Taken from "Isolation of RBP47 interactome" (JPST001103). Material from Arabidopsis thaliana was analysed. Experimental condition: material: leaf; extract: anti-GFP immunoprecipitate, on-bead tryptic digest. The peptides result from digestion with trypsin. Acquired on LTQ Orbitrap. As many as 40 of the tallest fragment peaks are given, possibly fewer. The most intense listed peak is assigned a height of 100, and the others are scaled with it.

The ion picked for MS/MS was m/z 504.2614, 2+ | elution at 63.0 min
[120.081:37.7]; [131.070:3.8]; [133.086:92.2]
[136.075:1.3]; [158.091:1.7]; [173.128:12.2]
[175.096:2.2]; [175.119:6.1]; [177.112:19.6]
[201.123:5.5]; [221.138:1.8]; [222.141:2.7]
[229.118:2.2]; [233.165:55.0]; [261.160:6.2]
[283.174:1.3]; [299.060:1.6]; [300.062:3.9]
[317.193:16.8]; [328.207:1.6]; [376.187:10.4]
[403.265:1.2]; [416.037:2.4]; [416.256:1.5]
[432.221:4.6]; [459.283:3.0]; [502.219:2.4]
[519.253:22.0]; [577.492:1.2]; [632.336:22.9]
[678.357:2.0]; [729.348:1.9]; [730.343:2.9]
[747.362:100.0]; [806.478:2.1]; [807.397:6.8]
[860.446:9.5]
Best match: FLDDKQNK, probability 65%; alternatively FISEVQER, probability 10%; alternatively something unlisted, probability 25%
Peaks accounted for for the leading candidate: 120.081 is imm(F), 201.123 is internal LD-28, 229.118 is internal LD, 233.165 is a2, 261.160 is b2, 376.187 is b3, 632.336 is y5, 729.348 is b6-18, 730.343 is b6-17, 747.362 is b6, 860.446 is y7